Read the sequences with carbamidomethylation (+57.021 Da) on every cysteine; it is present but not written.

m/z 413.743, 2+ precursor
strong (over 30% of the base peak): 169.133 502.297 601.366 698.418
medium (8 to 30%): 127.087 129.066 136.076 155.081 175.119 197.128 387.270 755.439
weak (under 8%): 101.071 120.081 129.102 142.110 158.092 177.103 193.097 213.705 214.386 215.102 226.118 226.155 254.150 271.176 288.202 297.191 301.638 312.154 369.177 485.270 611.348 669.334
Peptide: AGPVDVLR
Posterior probability: 99%
Chemical formula: C36H63N11O11
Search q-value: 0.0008
Termini: one end was not made by the enzyme
Fragment matches: y1 (175.119); y2 (288.202); y3 (387.270); y4 (502.297); y5 (601.366); y6 (698.418); y7 (755.439); b2 (129.066); b3 (226.118); y1-NH3 (158.092); y2-NH3 (271.176); y4-NH3 (485.270); a2 (101.071); internal GP-CO (127.087); internal GP (155.081); internal PV-CO (169.133); internal PV (197.128); internal VD (215.102); internal GPV (254.150); internal PVD (312.154); internal GPVD (369.177)

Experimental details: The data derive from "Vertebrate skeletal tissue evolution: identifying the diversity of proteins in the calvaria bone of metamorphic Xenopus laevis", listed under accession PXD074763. The biological source of the sample is Xenopus laevis. The sample: material: calvaria bone (frontoparietal); time: stage NF60 (metamorphic tadpole). For digestion, trypsin was used. The measurements were made on Q Exactive HF-X. Fragments with a clear isotope pattern were recalculated as singly charged ions.